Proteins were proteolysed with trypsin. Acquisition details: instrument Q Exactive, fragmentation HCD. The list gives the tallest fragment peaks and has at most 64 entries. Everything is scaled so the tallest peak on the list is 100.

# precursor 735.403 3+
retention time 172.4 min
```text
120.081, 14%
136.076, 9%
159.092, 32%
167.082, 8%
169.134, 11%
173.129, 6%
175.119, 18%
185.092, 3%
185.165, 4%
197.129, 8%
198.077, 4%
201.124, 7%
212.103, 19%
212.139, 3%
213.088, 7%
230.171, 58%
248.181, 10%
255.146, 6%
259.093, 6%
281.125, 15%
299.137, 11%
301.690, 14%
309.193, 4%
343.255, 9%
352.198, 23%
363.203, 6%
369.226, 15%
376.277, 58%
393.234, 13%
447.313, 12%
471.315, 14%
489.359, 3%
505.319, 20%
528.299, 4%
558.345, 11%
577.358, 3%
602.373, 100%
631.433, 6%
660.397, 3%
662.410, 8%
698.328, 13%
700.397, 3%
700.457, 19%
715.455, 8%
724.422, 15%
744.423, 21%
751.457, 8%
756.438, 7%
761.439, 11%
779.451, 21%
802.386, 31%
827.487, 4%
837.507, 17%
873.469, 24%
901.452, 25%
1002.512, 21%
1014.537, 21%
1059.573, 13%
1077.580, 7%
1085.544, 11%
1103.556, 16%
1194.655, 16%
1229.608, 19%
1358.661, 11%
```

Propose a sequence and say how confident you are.
(tmt)-LQSWEETWSLIPEK(tmt)
Probability: 99%
Other contenders: n/a

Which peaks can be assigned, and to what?
159.092 [Imm-W], 230.171 [whole tag], 301.690 [y(3)++], 343.255 [b(1)+], 376.277 [y(1)+], 471.315 [b(2)+], 505.319 [y(2)+], 558.345 [b(3)+], 602.373 [y(3)+], 715.455 [y(4)+], 744.423 [b(4)+], 873.469 [b(5)+], 1002.512 [b(6)+], 1085.544 [b(7)-H2O+], 1103.556 [b(7)+], 1358.661 [b(9)-H2O+]

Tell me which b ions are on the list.
b1, b2, b3, b4, b5, b6 and b7.

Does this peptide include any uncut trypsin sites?
No site was missed.

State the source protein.
Pleckstrin homology domain-containing family H member 3 (PLEKHH3, Q7Z736), residues 74 to 87.

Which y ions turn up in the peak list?
y1, y2, y3 and y4.